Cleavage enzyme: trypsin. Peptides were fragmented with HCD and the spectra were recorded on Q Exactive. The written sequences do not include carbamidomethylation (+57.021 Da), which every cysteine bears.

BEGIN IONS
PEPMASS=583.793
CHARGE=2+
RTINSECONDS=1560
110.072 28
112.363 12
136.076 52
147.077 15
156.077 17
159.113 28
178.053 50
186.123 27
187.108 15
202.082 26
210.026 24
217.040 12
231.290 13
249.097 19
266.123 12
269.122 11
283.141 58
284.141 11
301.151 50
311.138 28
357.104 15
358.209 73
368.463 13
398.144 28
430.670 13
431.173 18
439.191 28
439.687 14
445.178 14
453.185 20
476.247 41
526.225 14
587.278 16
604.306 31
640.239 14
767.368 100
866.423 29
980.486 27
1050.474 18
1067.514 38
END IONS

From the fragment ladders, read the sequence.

Converting the precursor at m/z 583.793 (2+) to neutral mass gives 1165.571 Da.

y ladder from the C-terminus, baseline water + proton = 19.018:
y(n) 476.247: +457.229 = unidentified residues
y(n) 604.306: +128.059 = Q
y(n) 767.368: +163.062 = Y
y(n) 980.486: +213.118 = possibly G + R, or N + V
y(n) 1067.514: +87.028 = S
Subtracting the last y ion from MH+: 99.06 = V

In the b series, reading runs from the N-terminus and begins at a proton (1.007):
b2 187.108: +186.101 = possibly S + V
b3 301.151: +114.043 = N

The complement of y 767.368 lies 99.07 from b 301.151: V

Sequence with mass gaps: VSNVYQ[457.229].

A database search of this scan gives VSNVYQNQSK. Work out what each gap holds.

Gap 457.229 -> NQSK (457.228)
Peptide mass: 1165.573 Da (calculated).

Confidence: 99%
Annotated peaks:
imm Y	136.076
a2	159.113
b2	187.108
internal SN	202.082
b3-H2O	283.141
b3	301.151
y4	476.247
y5-NH3	587.278
y5	604.306
y6	767.368
y8	980.486
y9-NH3	1050.474
y9	1067.514